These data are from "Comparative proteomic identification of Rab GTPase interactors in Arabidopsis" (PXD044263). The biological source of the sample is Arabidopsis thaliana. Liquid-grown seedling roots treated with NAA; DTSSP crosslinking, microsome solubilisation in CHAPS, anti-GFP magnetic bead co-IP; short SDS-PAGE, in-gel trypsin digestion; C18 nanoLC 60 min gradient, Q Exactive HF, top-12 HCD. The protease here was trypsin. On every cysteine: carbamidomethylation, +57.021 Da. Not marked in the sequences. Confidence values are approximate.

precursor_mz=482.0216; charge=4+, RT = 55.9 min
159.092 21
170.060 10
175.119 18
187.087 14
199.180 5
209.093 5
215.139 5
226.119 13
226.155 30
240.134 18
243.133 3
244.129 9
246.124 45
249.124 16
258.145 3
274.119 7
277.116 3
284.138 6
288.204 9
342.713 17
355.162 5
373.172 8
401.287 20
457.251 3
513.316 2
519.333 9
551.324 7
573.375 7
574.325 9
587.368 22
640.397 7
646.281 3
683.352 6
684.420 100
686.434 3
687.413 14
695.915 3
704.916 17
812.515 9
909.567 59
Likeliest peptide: SWDKELEKPKPWLLR
Assignment confidence: very strong, 99%
Modifications: none
Chemical formula: C91H141N23O23
Calculated mass: 1924.0571 Da
Precursor error: +0.1 ppm
Matched intensity: 81%
Backbone bonds with an ion: 11 of 14
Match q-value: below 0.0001
Stretches of unproven order: S1-W2, D3-K4, L6-E7
Fragment matches: 159.092 [immonium W], 175.119 [y1], 215.139 [EL-CO internal], 226.155 [KP internal], 240.134 [KE-H2O internal], 243.133 [EL internal], 244.129 [DK internal], 246.124 [a2], 258.145 [KE internal], 274.119 [b2], 284.138 [PW internal], 288.204 [y2], 342.713 [y5(2+)], 355.162 [DKE-H2O internal], 373.172 [DKE internal], 401.287 [y3], 519.333 [y8(2+)], 551.324 [y13(3+)], 587.368 [y4], 640.397 [y10(2+)], 646.281 [b5], 684.420 [y5], 695.915 [y11-H2O(2+)], 704.916 [y11(2+)], 812.515 [y6], 909.567 [y7]